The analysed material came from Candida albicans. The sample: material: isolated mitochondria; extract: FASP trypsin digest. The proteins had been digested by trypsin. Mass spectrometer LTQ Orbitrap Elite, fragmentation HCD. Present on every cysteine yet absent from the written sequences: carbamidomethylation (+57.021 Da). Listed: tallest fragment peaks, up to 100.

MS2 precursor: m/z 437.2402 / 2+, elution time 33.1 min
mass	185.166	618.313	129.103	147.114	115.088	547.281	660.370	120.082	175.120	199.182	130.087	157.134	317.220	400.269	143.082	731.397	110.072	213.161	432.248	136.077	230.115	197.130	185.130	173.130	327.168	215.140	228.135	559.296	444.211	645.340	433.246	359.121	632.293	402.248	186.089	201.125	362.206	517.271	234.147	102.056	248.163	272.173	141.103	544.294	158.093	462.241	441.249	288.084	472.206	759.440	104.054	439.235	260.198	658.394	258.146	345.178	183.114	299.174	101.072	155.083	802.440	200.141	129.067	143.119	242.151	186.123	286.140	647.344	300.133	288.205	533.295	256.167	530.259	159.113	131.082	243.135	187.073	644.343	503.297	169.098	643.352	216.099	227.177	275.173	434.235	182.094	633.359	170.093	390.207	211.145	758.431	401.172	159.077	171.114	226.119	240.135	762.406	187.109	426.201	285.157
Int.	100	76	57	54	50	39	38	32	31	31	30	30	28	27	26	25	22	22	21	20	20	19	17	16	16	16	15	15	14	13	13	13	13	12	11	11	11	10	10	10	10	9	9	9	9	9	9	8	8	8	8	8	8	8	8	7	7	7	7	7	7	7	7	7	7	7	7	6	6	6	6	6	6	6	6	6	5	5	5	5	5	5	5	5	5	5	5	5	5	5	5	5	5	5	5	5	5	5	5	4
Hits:
* AAIADDGLK | 0.99
Mods: none
Elemental formula: C37H64N10O14
Monoisotopic mass: 872.4603 Da
Bond coverage: 8 of 8
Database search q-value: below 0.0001
Protein: ABC-2 type transporter family protein (FOB64_001807, A0A8H6C3P9)
Species: Candida albicans
Measured neutral mass: 872.466 Da
Order not shown by the fragments: none
Fragment matches:
y6+ 618.313
y1-H2O+ 129.103
y1+ 147.114
a2+ 115.088
y5+ 547.281
y1-NH3+ 130.087
y3+ 317.220
b2+ 143.082
y7+ 731.397
y4+ 432.248
int(ADDG) 359.121
int(DDG) 288.084
y2+ 260.198
y8+ 802.440
int(DGL) 286.140
b3+ 256.167
int(DDGL) 401.172
Apparently also in the isolation window: LVINANTK (2+, m/z 436.77): b2+ 213.161, y2+ 248.163, y3+ 362.206, y4+ 433.246, y6+ 660.370, y7+ 759.440